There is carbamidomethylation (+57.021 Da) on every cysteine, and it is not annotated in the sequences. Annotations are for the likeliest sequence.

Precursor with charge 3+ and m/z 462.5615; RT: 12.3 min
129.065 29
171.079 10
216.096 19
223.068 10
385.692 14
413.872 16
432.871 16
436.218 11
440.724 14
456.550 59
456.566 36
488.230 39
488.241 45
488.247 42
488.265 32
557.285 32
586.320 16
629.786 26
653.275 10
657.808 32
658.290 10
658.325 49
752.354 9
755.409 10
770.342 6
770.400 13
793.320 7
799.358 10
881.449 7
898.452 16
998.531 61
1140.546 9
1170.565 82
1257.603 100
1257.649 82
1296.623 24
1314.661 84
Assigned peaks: 488.25 -> y4 | 755.41 -> y7 +PAV | 998.53 -> y9 +SR | 557.29 -> y10++ +D | 1170.57 -> y11 +G | 1257.60 -> y12 +S | 1314.66 -> y13 +G | 657.81 -> y13++ | 129.07 -> b2 +AG | 216.10 -> b3 +S | 799.36 -> b9 | 898.45 -> b10 +V | 1296.62 -> y13-H2O | 440.72 -> b10-H2O++ | 456.57 -> prec-H2O+++
Candidate: AGSGDSRPAVPSER
Confidence: firm, 99%
Lower-ranked matches: n/a
Mods: none; Formula: C55H92N20O22; Calculated monoisotopic mass: 1384.6695 Da; Precursor mass error: -4.9 ppm; Intensity explained: 54%

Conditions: The sample analysed here came from Opisthorchis viverrini. Experimental condition: material: extracellular vesicles pelleting at 15,000 g (microvesicles); extract: EV cargo (luminal) proteins. The sample was digested using trypsin. The peptides were measured on TripleTOF 6600.